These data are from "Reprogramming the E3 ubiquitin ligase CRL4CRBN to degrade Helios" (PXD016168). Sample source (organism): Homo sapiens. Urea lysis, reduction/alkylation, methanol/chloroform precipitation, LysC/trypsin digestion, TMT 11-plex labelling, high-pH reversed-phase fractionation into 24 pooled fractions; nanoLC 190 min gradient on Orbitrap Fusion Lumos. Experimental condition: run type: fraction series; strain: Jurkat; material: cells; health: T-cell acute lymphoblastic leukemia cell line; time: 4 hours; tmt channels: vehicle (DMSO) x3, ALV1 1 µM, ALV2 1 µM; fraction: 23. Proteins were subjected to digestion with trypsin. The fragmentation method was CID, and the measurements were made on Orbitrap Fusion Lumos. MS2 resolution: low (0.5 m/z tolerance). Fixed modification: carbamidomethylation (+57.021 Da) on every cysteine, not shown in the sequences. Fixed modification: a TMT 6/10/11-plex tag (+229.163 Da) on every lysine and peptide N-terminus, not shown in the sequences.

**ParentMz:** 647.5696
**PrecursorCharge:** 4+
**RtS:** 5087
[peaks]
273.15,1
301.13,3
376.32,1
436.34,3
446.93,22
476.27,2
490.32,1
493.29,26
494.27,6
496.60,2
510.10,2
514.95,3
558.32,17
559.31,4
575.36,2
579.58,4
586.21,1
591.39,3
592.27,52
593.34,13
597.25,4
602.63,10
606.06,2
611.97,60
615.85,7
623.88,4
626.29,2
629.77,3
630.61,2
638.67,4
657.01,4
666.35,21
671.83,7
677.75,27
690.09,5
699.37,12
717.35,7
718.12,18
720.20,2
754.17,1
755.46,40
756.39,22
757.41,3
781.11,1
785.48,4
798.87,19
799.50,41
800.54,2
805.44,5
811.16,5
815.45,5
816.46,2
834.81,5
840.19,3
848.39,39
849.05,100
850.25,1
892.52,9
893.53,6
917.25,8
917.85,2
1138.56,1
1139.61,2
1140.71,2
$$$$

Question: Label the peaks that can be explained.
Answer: 611.97 (b13+++); 592.27 (y5); 755.46 (y6); 848.39 (b12++); 677.75 (y16+++); 493.29 (y4); 446.93 (y7++); 756.39 (y6 isotope); 666.35 (b14+++); 798.87 (b11++); 558.32 (b3); 593.34 (y5 isotope); 699.37 (b15+++); 892.52 (y7); 917.25 (b13++); 717.35 (b10++); 494.27 (y4 isotope); 893.53 (y7 isotope); 815.45 (b5); 559.31 (b3 isotope); 436.34 (y3); 1139.61 (b8-H2O); 816.46 (b5 isotope); 1140.71 (b8-H2O isotope)

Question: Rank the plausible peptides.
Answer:
1. VNDQEGREEFYVHYVGFNR [very high, 99%]

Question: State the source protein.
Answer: Histone acetyltransferase KAT8 (KAT8, Q9H7Z6), residues 80 to 98.

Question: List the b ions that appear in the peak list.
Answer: b3, b5, b10, b11, b12, b13, b14 and b15.